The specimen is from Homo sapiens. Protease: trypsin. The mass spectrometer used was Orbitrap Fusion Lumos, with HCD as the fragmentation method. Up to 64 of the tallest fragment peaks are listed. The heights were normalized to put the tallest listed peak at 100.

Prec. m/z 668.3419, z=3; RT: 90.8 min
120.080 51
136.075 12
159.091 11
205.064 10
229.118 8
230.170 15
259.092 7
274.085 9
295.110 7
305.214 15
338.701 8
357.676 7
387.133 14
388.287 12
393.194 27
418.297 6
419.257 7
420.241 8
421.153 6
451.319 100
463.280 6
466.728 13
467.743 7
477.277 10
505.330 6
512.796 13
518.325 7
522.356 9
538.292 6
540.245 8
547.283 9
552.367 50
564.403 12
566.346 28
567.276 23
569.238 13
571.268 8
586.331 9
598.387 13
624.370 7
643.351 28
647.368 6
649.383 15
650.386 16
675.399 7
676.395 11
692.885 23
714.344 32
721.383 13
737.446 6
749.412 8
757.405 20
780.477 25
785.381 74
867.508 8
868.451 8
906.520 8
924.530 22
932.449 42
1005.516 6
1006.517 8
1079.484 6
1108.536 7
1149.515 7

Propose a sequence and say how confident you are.
1. [TMTpro]-DM[Oxidation]FAFM[Oxidation]GSLDTK[TMTpro] - confident, 99%

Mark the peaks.
imm F 120.080; internal-M[Oxidation]G 205.064; internal-LD 229.118; internal-M[Oxidation]F 295.110; cleaved tag 305.214; b1 420.241; y1 451.319; y2 552.367; b2 567.276; y3-18 649.383; b3 714.344; b4-64 721.383; y4 780.477; b4 785.381; y5 867.508; b5-64 868.451; y6-18 906.520; y6 924.530; b5 932.449; b6 1079.484

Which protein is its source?
BRISC and BRCA1-A complex member 1 (BABAM1, Q9NWV8), residues 263 to 274.